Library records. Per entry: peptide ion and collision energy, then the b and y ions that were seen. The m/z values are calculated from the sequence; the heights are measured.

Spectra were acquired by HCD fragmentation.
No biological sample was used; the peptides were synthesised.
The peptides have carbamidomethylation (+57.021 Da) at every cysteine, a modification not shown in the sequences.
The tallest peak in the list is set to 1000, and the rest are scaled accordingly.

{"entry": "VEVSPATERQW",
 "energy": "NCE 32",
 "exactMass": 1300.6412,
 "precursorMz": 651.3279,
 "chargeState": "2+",
 "msms": [[205.097,20,"y1"],[229.118,870,"b2"],[328.187,170,"b3"],[415.219,80,"b4"],[444.222,400,"y7^2"],[487.738,80,"y8^2"],[489.257,60,"y3"],[618.299,60,"y4"],[719.347,150,"y5"],[790.384,130,"y6"],[887.437,1000,"y7"],[969.500,10,"b9"],[974.469,560,"y8"],[1073.537,350,"y9"],[1202.580,40,"y10"]]}

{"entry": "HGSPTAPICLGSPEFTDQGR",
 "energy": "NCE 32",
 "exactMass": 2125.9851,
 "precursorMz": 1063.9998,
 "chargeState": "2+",
 "msms": [[175.119,129,"y1"],[195.088,538,"b2"],[282.120,559,"b3"],[360.199,709,"y3"],[551.257,452,"b6"],[723.342,118,"y6"],[761.394,97,"b8"],[788.875,140,"y14^2"],[923.444,172,"y17^2"],[949.437,365,"y8"],[966.960,65,"y18^2"],[1034.509,97,"b10"],[1036.469,97,"y9"],[1093.491,462,"y10"],[1178.562,86,"b12"],[1206.575,183,"y11"],[1366.606,237,"y12"],[1479.690,86,"y13"],[1576.742,1000,"y14"],[1647.780,129,"y15"],[1767.801,65,"b17"],[1845.880,344,"y17"],[1932.912,86,"y18"]]}

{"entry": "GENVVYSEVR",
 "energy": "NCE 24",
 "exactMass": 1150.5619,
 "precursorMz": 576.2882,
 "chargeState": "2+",
 "msms": [[175.119,40,"y1"],[187.071,120,"b2"],[274.187,50,"y2"],[301.114,330,"b3"],[400.183,330,"b4"],[403.230,40,"y3"],[483.256,40,"y8^2"],[490.262,210,"y4"],[499.251,140,"b5"],[653.325,730,"y5"],[662.314,30,"b6"],[752.394,1000,"y6"],[851.462,140,"y7"],[965.505,110,"y8"]]}

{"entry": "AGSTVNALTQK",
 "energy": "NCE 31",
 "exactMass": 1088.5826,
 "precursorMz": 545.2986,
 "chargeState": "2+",
 "msms": [[129.066,130,"b2"],[147.113,100,"y1"],[216.098,90,"b3"],[275.171,90,"y2"],[317.146,40,"b4"],[376.219,360,"y3"],[387.229,40,"y7^2"],[416.214,30,"b5"],[437.753,30,"y8^2"],[481.269,40,"y9^2"],[489.303,190,"y4"],[509.780,20,"y10^2"],[560.340,220,"y5"],[601.294,20,"b7"],[674.383,1000,"y6"],[773.452,480,"y7"],[874.499,220,"y8"],[961.531,100,"y9"],[1018.553,60,"y10"]]}

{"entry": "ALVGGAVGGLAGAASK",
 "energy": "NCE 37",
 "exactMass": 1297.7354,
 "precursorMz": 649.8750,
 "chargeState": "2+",
 "msms": [[147.113,80,"y1"],[185.128,1000,"b2"],[234.145,170,"y2"],[284.197,70,"b3"],[305.182,230,"y3"],[341.218,30,"b4"],[376.219,130,"y4"],[398.240,70,"b5"],[433.241,430,"y5"],[469.277,100,"b6"],[504.278,360,"y6"],[617.362,90,"y7"],[674.383,170,"y8"],[731.405,730,"y9"],[830.473,260,"y10"],[901.510,70,"y11"],[958.532,110,"y12"],[1015.553,350,"y13"],[1114.621,70,"y14"]]}